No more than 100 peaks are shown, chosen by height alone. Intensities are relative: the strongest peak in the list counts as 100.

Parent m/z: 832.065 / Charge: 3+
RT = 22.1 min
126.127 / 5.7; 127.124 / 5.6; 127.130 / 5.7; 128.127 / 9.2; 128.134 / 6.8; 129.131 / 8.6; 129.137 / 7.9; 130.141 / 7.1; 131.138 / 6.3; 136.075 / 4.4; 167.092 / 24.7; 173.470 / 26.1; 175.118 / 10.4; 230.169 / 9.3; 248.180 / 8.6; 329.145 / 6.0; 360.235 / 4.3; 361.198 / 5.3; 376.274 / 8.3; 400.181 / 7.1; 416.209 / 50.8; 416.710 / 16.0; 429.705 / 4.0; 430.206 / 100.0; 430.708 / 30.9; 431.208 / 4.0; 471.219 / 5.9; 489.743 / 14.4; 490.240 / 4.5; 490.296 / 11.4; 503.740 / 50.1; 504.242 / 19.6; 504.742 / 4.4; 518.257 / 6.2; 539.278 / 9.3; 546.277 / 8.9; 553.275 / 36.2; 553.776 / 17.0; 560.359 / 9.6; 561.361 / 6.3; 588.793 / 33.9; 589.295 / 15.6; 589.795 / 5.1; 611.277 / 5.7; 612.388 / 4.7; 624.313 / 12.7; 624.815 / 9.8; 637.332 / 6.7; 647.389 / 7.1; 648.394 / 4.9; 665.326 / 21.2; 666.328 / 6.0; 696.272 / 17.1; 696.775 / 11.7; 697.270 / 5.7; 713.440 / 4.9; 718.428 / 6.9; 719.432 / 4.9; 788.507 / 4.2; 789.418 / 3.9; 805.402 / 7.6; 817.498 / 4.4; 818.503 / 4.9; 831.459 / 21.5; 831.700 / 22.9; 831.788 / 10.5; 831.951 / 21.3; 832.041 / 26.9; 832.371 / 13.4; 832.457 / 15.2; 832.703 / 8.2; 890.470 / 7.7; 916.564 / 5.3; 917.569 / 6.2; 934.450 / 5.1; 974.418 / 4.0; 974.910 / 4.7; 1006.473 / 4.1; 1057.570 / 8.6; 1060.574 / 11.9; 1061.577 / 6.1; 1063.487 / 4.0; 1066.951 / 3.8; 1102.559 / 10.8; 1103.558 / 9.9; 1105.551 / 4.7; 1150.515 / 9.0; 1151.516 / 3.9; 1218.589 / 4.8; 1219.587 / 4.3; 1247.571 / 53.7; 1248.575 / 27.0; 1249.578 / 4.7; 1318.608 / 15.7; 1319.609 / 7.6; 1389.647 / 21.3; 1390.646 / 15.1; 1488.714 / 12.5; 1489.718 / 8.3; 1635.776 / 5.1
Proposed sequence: (tmt)-AGC(cam)FH(cam)FVAAPSEEAEDITTR [90%]
PTMs: a TMT 6/10/11-plex tag on the N-terminus, carbamidomethylation on C3 and carbamidomethylation on H5
Elemental formula: C105[13C]4H165N28[15N]O36S
Calculated monoisotopic mass: 2493.1797 Da
Bonds covered: 13 of 19
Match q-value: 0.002
Observed mass: 2493.173 Da
Fragment assignments: 430.21 (b5^2+), 1247.57 (y11), 503.74 (b6^2+), 553.28 (b7^2+), 588.79 (b8^2+), 430.71 (b5^2+ 13C), 1248.58 (y11 13C), 1389.65 (y13), 665.33 (b4), 504.24 (b6^2+ 13C), 553.78 (b7^2+ 13C), 1318.61 (y12), 589.30 (b8^2+ 13C), 1390.65 (y13 13C), 624.31 (b9^2+), 1488.71 (y14), 490.30 (y4), 175.12 (y1), 624.82 (b9^2+ 13C), 230.17 (tag ion), 128.13 (tag reporter), 1150.52 (y10), 129.13 (tag reporter), 1489.72 (y14 13C), 129.14 (tag reporter), 805.40 (y7), 1319.61 (y12 13C), 130.14 (tag reporter), 128.13 (tag reporter), 637.33 (a4), 131.14 (tag reporter), 518.26 (b3), 666.33 (b4 13C), 127.13 (tag reporter), 126.13 (tag reporter), 127.12 (tag reporter), 589.80 (b8^2+ 13C2), 934.45 (y8), 1635.78 (y15), 1249.58 (y11 13C2), 1105.55 (b7), 504.74 (b6^2+ 13C2), 1006.47 (b6), 431.21 (b5^2+ 13C2), 1063.49 (y9), 1151.52 (y10 13C)

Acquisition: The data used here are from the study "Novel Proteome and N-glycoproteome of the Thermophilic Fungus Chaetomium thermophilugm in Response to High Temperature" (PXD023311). Species sampled: Thermochaetoides thermophila. The sample: strain: CGMCC 3.17990; material: mycelium; medium: CCM medium; time: 3 days growth; temperature: 30, 50 and 55 °C mixed in one TMT set; fraction: 7. Protease for the digest: trypsin. The peptide ions were fragmented by HCD; the mass spectrometer was Q Exactive Plus.